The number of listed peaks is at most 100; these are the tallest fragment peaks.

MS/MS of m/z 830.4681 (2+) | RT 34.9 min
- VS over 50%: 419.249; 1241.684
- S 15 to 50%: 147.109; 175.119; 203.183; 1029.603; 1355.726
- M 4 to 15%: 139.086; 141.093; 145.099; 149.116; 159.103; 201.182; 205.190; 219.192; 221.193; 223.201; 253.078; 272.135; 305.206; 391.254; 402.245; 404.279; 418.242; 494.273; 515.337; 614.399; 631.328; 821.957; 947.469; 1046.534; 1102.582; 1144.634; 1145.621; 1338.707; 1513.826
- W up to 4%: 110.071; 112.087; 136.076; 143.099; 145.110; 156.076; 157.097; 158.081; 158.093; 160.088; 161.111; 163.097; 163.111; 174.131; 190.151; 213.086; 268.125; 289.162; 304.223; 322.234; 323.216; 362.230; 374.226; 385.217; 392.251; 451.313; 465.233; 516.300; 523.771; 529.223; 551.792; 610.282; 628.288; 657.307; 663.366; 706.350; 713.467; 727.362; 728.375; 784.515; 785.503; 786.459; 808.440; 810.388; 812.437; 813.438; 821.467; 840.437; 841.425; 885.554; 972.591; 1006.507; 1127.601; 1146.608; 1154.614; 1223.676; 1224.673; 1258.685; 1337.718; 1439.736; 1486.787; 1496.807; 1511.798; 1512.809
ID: [+304.2054]-NPDGSTAVVILNR
ID confidence: secure, 99%
Next best: none in contention
PTMs: an iTRAQ 8-plex tag on the N-terminus
Theoretical neutral mass: 1658.9258 Da
Explained intensity: 52%
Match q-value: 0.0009
Neutral mass: 1658.922 Da
Order taken from the database: none
Assigned peaks: 419.249 (b1+), 1241.684 (y12+), 1029.603 (y10+), 175.119 (y1+), 391.254 (a1+), 631.328 (b3+), 821.957 (p-NH3++), 1145.621 (b9+), 614.399 (y5+), 402.245 (y3+), 1144.634 (y11+), 515.337 (y4+), 1046.534 (b8+), 272.135 (y2-NH3+), 947.469 (b7+), 784.515 (y7+), 713.467 (y6+), 885.554 (y8+), 1127.601 (b9-H2O+), 516.300 (b2+), 289.162 (y2+), 385.217 (y3-NH3+), 1224.673 (y12-NH3+), 821.467 (p-H2O++), 112.087 (imm R-NH3), 1223.676 (y12-H2O+), 213.086 (internal PD), 972.591 (y9+), 158.093 (y1-NH3+), 529.223 (internal PDGSTA), 1258.685 (b10+)

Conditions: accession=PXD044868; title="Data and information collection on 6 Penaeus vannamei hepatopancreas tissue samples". Source organism: Penaeus vannamei. Conditions of this sample: material: hepatopancreas; treatment: white spot syndrome virus infection; time: 12 h post infection. Proteins were digested with trypsin. The data come from Q Exactive HF.